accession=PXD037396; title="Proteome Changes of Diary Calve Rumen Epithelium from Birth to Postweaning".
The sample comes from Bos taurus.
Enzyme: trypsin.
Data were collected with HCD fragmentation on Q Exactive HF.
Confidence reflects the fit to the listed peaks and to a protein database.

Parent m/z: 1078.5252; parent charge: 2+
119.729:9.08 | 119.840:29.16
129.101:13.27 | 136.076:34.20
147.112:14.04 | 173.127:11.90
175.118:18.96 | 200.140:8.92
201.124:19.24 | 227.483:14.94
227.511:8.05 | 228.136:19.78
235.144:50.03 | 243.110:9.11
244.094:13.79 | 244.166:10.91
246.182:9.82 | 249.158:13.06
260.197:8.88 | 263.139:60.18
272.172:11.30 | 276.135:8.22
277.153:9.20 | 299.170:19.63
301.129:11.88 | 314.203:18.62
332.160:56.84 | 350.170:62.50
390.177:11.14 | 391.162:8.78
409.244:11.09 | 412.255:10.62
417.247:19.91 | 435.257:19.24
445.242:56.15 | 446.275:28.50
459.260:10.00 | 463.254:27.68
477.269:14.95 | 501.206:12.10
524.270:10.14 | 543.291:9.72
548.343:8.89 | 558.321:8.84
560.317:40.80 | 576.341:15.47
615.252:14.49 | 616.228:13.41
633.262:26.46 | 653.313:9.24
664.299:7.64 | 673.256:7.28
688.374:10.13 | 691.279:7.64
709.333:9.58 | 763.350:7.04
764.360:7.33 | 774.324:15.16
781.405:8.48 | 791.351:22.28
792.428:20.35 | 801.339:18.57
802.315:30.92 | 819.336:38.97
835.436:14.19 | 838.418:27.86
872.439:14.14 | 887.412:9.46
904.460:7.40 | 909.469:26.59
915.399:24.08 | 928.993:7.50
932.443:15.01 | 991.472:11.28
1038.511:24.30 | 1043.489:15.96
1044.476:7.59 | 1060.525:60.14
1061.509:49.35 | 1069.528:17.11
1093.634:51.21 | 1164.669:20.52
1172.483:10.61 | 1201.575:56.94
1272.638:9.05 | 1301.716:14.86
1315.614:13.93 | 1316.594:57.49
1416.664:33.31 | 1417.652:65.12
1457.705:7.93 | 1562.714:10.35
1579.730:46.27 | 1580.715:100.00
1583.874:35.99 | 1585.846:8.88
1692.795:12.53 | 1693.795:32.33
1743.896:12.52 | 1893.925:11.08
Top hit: YVSLIYTN[+0.9840]YEAGKEDYVK, probability 98%
Molecular formula: C100H146N20O33; Explained intensity: 46%; Measured neutral mass: 2155.036 Da
What each peak is:
- y1-H2O, 129.10
- Imm-Y, 136.08
- y1, 147.11
- internal SL-CO, 173.13
- internal SL, 201.12
- a2, 235.14
- y2, 246.18
- internal IY-CO, 249.16
- b2, 263.14
- internal IY, 277.15
- b3-H2O, 332.16
- b3, 350.17
- y3, 409.24
- a4, 435.26
- b4-H2O, 445.24
- b4, 463.25
- internal SLIY, 477.27
- y4, 524.27
- a5, 548.34
- b5-H2O, 558.32
- b5, 576.34
- y5, 653.31
- y12++, 709.33
- y6, 781.41
- y7, 838.42
- y8, 909.47
- y9, 1038.51
- prec-H2O++, 1069.53
- y10, 1201.58
- y11, 1316.59
- y12, 1417.65
- y13-H2O, 1562.71
- y13, 1580.72
- y14, 1693.80
- y16, 1893.93